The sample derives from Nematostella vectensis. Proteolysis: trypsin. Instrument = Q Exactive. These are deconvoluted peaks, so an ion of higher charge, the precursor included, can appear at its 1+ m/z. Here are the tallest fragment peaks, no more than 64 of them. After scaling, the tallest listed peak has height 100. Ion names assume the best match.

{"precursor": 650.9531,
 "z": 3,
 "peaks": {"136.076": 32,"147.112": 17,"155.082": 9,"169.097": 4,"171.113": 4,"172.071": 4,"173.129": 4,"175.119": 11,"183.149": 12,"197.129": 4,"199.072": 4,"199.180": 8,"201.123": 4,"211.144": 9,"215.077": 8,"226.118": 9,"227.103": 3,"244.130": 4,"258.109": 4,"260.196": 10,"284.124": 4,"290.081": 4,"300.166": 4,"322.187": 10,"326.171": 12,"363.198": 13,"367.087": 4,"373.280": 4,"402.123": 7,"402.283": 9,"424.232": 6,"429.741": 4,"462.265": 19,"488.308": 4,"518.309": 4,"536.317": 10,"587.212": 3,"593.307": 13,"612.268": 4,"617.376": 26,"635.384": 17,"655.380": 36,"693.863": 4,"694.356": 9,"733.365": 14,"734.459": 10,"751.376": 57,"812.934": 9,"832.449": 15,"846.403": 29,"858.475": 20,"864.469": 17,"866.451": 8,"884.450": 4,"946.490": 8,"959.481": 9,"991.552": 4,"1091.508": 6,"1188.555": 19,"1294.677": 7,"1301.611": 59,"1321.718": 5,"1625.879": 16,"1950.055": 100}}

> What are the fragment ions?
175.119 [y1], 326.171 [int(DPI)], 363.198 [y3], 402.123 [b4], 462.265 [y4], 593.307 [y5], 612.268 [b6], 694.356 [y6], 733.365 [y7-H2O], 751.376 [y7], 864.469 [y8]

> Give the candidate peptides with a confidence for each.
#1 GDNDPIDAC[+57.0215]EIGTMVSTR, probability 0.99